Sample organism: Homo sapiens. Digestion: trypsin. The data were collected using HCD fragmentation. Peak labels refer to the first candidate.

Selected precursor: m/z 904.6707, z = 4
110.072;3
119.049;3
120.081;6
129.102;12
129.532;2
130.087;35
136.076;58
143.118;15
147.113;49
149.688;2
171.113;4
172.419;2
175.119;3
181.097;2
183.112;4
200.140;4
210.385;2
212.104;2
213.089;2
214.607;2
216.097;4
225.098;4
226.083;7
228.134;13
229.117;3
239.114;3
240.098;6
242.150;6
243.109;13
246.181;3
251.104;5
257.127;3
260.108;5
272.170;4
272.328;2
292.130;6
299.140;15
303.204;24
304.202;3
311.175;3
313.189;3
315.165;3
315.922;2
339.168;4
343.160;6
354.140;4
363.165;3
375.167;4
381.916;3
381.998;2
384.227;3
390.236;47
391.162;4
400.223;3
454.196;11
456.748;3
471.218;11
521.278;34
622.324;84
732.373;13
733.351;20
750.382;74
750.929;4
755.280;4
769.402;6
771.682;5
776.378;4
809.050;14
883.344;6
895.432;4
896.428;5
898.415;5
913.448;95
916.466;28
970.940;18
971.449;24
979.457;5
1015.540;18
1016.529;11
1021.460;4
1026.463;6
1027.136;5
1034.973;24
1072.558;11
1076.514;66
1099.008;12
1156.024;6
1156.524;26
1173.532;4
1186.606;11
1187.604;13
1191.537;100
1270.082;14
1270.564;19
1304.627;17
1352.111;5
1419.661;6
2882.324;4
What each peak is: y1 +K 147.113 | y2 +V 246.181 | y3 +G 303.204 | y4 +S 390.236 | y7 +QTM 750.382 | y8 +Y 913.448 | y9 +Y 1076.514 | y10 +D 1191.537 | y11 +L 1304.627 | b2 +AV 171.113 | b3 +A 242.150 | b4 +A 313.189 | b5 +A 384.227 | b6 +H 521.278 | b7 +T 622.324 | b8 +F 769.402 | b9 +F 916.466 | b10 +V 1015.540 | b11 +G 1072.558 | b12 +N 1186.606 | b18++ 970.940 | b19++ +Q 1034.973 | b20++ +Q 1099.008 | b21++ +N 1156.024 | b23++ +LD 1270.082 | y1-H2O 129.102 | y1-NH3 130.087 | y7-H2O 732.373 | y7-NH3 733.351 | y8-H2O 895.432 | y8-NH3 896.428 | y10-H2O 1173.532 | b19-NH3++ 1026.463 | a2 143.118 | internal-NL-CO 200.140 | internal-NP 212.104 | internal-NL 228.134 | internal-LD 229.117 | internal-HT 239.114 | internal-QN 243.109 | internal-QQ 257.127 | internal-MQ 260.108 | internal-YQ 292.130 | internal-NLD 343.160 | internal-MSGV 375.167 | internal-QNLD 471.218 | imm(H) 110.072 | imm(F) 120.081 | imm(Y) 136.076 | b18++ isotope 971.449 | b21++ isotope 1156.524 | b12 isotope 1187.604
Assignment: AVAAAHTFFVGNPEHMEMQQNLDYYQTMSGVK as its M+1 isotope
Posterior probability: 0.85
Modified residues: none | Calculated mass: 3613.6428 Da | Backbone bonds with an ion: 23 of 31 | Source protein: Prolyl 3-hydroxylase 1 (P3H1, Q32P28) | Order not shown by the fragments: A1-V2, P13-M18, Q26-M28